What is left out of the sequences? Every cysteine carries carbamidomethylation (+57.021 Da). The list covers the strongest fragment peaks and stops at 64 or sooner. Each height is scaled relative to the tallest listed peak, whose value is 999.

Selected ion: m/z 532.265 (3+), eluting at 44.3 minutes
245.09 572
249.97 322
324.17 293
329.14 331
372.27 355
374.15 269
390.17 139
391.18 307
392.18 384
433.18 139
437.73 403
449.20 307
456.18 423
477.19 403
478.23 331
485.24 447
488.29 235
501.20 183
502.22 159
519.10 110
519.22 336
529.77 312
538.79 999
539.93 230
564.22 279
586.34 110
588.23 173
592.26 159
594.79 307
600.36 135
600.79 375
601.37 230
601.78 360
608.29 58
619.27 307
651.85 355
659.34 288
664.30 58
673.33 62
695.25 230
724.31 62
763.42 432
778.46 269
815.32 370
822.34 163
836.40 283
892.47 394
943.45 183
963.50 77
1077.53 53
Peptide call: ENFQPSEYLDKPK [90%]
Elemental formula: C72H107N17O24; Calculated mass: 1593.7675 Da; Matched intensity: 31%; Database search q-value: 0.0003; Organism: Flavobacterium johnsoniae; Stretches of unproven order: E1-Q4, P5-S6, L9-D10, K11-K13
Labelled peaks: y9^2 (538.79) | y6 (763.42) | y7-H2O^2 (437.73) | y7 (892.47) | internal-YLD (392.18) | b7-NH3 (815.32) | y3 (372.27) | b4 (519.22) | y9-H2O^2 (529.77) | internal-NFQ (390.17) | y5 (600.36)

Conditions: Species sampled: Flavobacterium johnsoniae. Sample conditions: medium: CYE medium. Enzyme used for proteolysis: trypsin. These spectra were measured on timsTOF Pro.